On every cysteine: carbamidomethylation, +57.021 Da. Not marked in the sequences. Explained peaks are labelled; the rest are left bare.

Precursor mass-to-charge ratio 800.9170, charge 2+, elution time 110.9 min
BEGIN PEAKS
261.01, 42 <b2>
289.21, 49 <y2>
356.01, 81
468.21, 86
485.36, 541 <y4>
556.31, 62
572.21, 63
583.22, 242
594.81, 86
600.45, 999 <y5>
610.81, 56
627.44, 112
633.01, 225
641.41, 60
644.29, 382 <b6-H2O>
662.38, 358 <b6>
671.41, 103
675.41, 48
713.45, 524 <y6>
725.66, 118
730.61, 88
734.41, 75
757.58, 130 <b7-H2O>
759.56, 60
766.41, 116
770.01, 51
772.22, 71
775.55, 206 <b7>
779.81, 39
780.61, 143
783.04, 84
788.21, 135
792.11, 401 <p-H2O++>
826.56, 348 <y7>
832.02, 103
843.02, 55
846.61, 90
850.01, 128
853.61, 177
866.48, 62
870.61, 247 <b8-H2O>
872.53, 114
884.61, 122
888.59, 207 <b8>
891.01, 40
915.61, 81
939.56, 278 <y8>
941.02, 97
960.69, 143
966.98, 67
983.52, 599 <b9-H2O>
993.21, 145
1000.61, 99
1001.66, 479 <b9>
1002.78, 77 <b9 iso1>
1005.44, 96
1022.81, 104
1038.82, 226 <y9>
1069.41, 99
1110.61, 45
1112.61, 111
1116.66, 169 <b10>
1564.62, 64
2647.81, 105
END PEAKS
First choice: MENTSVIILDPVNR [firm]
Modified residues: none | Elemental formula: C68H117N19O23S | Calculated monoisotopic mass: 1599.8290 Da | Precursor error: -6.0 ppm | Explained intensity: 59% | Backbone bonds with an ion: 8 of 13 | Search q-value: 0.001 | Species: Desulfonema limicola | Precursor neutral mass: 1599.819 Da | Residues the ladder does not order: M1-E2, N3-S5, P11-V12, N13-R14

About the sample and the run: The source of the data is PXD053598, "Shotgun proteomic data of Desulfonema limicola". Species of origin: Desulfonema limicola str. Jadebusen. enzyme=trypsin. For these measurements the instrument was Bruker Daltonics amaZon series. MS2 resolution: low (0.5 m/z tolerance).